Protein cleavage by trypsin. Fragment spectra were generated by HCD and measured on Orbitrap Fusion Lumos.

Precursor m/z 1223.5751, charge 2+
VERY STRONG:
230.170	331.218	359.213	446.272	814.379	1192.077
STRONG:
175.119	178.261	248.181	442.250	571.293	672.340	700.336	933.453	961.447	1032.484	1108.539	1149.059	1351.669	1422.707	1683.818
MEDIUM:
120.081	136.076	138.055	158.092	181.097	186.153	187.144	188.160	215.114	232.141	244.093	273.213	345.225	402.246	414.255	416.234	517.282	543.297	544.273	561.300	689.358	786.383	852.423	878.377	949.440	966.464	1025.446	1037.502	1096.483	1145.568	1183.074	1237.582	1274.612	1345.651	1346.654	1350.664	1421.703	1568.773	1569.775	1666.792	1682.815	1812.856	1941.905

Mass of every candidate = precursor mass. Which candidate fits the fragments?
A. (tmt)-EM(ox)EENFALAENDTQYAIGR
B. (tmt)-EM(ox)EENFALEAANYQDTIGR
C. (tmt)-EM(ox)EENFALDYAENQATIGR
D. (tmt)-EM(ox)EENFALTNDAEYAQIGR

B; (tmt)-EM(ox)EENFALEAANYQDTIGR.

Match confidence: 0.99
Marked peaks: 120.081 -> Imm-F, 136.076 -> Imm-Y, 158.092 -> y1-NH3, 175.119 -> y1, 215.114 -> y2-NH3, 230.170 -> cleaved tag, 232.141 -> y2, 244.093 -> int(EN), 331.218 -> a1, 345.225 -> y3, 359.213 -> b1, 442.250 -> b2-CH4SO, 446.272 -> y4, 544.273 -> y5-NH3, 561.300 -> y5, 571.293 -> b3-CH4SO, 689.358 -> y6, 700.336 -> b4-CH4SO, 814.379 -> b5-CH4SO, 852.423 -> y7, 878.377 -> b5, 949.440 -> y8-NH3, 961.447 -> b6-CH4SO, 966.464 -> y8, 1025.446 -> b6, 1032.484 -> b7-CH4SO, 1037.502 -> y9, 1096.483 -> b7, 1108.539 -> y10, 1145.568 -> b8-CH4SO, 1237.582 -> y11, 1274.612 -> b9-CH4SO, 1345.651 -> b10-CH4SO, 1346.654 -> b10-CH4SO iso1, 1350.664 -> y12, 1351.669 -> y12 iso1, 1421.703 -> y13, 1422.707 -> y13 iso1, 1568.773 -> y14, 1569.775 -> y14 iso1, 1682.815 -> y15